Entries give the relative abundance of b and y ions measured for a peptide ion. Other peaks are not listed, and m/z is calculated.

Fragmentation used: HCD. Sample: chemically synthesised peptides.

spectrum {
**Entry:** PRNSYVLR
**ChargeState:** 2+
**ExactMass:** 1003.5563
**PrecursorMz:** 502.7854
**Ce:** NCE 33
Mass,int,Ion
175.1190,100,y1
254.1611,18,b2
288.2030,5,y2
309.6534,5,b5^2
359.1876,5,b6^2
368.2041,4,b3
387.2714,4,y3
454.2591,13,y7^2
550.3348,9,y4
618.2994,27,b5
637.3668,13,y5
717.3679,67,b6
751.4097,63,y6
830.4519,39,b7
}

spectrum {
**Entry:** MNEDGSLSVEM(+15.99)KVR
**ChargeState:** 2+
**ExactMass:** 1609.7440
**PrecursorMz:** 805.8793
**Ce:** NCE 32
Mass,int,Ion
175.1190,36,y1
246.0907,60,b2
274.1874,10,y2
375.1333,26,b3
402.2823,10,y3
490.1602,10,b4
549.3177,10,y4
561.3028,19,y10^2
618.8163,7,y11^2
678.3604,31,y5
683.3376,10,y12^2
740.3590,31,y13^2
777.4287,31,y6
864.4608,100,y7
977.5448,45,y8
1121.5983,48,y10
1236.6252,38,y11
1365.6678,19,y12
}

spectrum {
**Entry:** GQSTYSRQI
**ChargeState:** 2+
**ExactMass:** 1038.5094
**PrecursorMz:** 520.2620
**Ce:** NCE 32
Mass,int,Ion
132.1019,2,y1
186.0873,37,b2
260.1605,2,y2
273.1194,6,b3
416.2616,5,y3
503.2936,28,y4
666.3569,38,y5
767.4046,32,y6
780.3635,3,b7
854.4366,100,y7
908.4221,1,b8
}

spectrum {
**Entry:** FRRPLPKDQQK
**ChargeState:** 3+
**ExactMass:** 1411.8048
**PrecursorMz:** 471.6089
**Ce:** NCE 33
Mass,int,Ion
147.1128,19,y1
230.6426,6,b3^2
275.1714,2,y2
304.1768,4,b2
335.7110,5,b5^2
372.2060,2,y6^2
384.2374,5,b6^2
403.2299,4,y3
448.2849,12,b7^2
505.7983,100,b8^2
555.3250,2,y9^2
569.8276,33,b9^2
633.8569,27,b10^2
646.3519,2,y5
670.4147,2,b5
743.4046,7,y6
767.4675,2,b6
953.5414,2,y8
}

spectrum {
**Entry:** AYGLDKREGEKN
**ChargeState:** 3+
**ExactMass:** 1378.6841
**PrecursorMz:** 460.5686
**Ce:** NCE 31
Mass,int,Ion
133.0608,12,y1
235.1077,10,b2
261.1557,4,y2
292.1292,5,b3
430.7329,24,y7^2
488.2463,9,y8^2
520.2402,2,b5
544.7884,7,y9^2
573.2991,100,y10^2
624.3226,5,b11^2
654.8307,22,y11^2
732.3635,2,y6
860.4584,2,y7
975.4854,2,y8
}

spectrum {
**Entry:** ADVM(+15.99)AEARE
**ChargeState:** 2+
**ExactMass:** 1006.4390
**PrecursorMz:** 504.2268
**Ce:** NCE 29
Mass,int,Ion
148.0604,3,y1
187.0713,13,b2
286.1397,29,b3
304.1616,11,y2
361.6605,24,y6^2
375.1987,22,y3
411.1947,86,y7^2
430.7002,7,b8^2
433.1751,24,b4
468.7082,8,y8^2
575.2784,100,y5
633.2549,3,b6
704.2920,3,b7
722.3138,78,y6
821.3822,15,y7
860.3931,2,b8
936.4091,4,y8
}

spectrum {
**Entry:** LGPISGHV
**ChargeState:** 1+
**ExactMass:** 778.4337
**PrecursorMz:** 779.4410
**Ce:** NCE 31
Mass,int,Ion
255.1452,100,y2
268.1656,18,b3
312.1666,62,y3
399.1987,100,y4
525.3031,9,b6
609.3355,74,y6
662.3621,76,b7
666.3569,33,y7
}

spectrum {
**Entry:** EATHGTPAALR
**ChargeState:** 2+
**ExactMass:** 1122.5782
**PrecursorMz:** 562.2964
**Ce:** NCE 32
Mass,int,Ion
175.1190,11,y1
201.0870,7,b2
288.2030,2,y2
359.2401,2,y3
411.7327,68,y8^2
439.1936,8,b4
462.2565,29,y9^2
496.2150,5,b5
497.7751,10,y10^2
527.3300,47,y5
597.2627,7,b6
628.3777,17,y6
685.3992,100,y7
765.3526,2,b8
822.4581,21,y8
836.3897,3,b9
923.5057,5,y9
949.4738,2,b10
}

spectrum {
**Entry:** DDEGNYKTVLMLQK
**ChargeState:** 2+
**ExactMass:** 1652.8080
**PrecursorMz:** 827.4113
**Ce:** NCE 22
Mass,int,Ion
147.1128,12,y1
275.1714,16,y2
388.2554,11,y3
519.2960,13,y4
531.1682,5,b5
632.3800,7,y5
633.7872,9,b11^2
647.8630,31,y11^2
690.3292,6,b12^2
694.2314,10,b6
712.3843,100,y12^2
754.3585,8,b13^2
769.8978,34,y13^2
822.3264,4,b7
832.4961,22,y7
923.3741,4,b8
960.5911,21,y8
1022.4425,5,b9
1123.6544,4,y9
1135.5266,35,b10
1237.6973,4,y10
1266.5671,14,b11
1379.6511,16,b12
1507.7097,6,b13
}

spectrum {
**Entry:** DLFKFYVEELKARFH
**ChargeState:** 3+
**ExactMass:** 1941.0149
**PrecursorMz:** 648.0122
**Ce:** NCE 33
Mass,int,Ion
156.0768,78,y1
229.1183,81,b2
230.1268,6,y3^2
265.6453,3,y4^2
303.1452,15,y2
329.6928,24,y5^2
376.1867,13,b3
386.2348,47,y6^2
450.7561,13,y7^2
459.2463,15,y3
504.2816,6,b4
515.2775,18,y8^2
530.2834,78,y4
564.8116,22,y9^2
646.3433,46,y10^2
651.3501,32,b5
658.3784,63,y5
719.8775,100,y11^2
771.4624,25,y6
783.9250,59,y12^2
814.4134,16,b6
820.4457,4,b13^2
857.4592,32,y13^2
893.9800,3,b14^2
900.5050,16,y7
913.4818,7,b7
1029.5476,19,y8
1042.5244,6,b8
1128.6160,7,y9
1171.5670,4,b9
}

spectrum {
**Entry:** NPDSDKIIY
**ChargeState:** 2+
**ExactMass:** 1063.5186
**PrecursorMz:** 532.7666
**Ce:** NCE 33
Mass,int,Ion
182.0812,100,y1
212.1030,14,b2
295.1652,30,y2
327.1299,3,b3
414.1619,4,b4
475.7451,35,y8^2
529.1889,8,b5
536.3442,4,y4
651.3712,3,y5
657.2839,25,b6
738.4033,10,y6
770.3679,47,b7
853.4302,11,y7
883.4520,10,b8
950.4829,2,y8
}

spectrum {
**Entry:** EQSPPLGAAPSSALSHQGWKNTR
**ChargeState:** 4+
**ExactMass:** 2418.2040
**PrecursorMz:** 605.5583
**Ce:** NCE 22
Mass,int,Ion
258.1085,14,b2
345.1405,6,b3
513.7650,2,y8^2
523.6025,87,y14^3
539.2460,2,b5
547.2815,17,y15^3
557.2811,6,y9^2
570.9605,3,y16^3
589.9677,41,y17^3
613.8231,7,y10^2
627.6624,4,y18^3
649.3416,4,y11^2
652.3301,3,b6
660.0133,40,y19^3
692.3642,86,y20^3
692.8577,5,y12^2
709.3515,7,b7
721.3749,67,y21^3
736.3737,9,y13^2
780.3887,13,b8
784.9000,100,y14^2
820.4186,8,y15^2
851.4258,14,b9
855.9371,1,y16^2
884.4479,8,y17^2
940.9899,1,y18^2
989.5163,7,y19^2
}